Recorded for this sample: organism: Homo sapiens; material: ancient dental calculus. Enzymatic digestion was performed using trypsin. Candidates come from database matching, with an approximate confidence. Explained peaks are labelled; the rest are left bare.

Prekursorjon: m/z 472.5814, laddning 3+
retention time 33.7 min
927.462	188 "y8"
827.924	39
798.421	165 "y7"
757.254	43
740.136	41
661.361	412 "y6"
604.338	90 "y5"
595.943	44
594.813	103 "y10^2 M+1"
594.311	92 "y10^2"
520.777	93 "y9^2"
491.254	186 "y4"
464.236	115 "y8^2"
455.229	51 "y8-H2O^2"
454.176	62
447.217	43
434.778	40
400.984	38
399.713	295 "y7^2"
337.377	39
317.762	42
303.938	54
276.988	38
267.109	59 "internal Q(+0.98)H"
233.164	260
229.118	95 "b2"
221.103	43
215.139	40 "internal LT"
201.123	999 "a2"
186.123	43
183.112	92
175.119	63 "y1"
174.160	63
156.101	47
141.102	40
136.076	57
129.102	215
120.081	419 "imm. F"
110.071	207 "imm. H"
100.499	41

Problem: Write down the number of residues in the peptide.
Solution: It contains 12 residues.

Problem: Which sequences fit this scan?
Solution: DLFIQ(+0.98)HGLTTNR (very high)

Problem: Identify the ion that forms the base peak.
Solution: That peak, m/z 201.123, is a2: the first 2 residues (DL), charge 1+, minus CO.

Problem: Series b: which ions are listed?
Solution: b2.

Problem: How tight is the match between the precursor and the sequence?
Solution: From the calculated m/z, 472.5808, an error of +1.3 ppm follows.

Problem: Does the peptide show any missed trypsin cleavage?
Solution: It has none.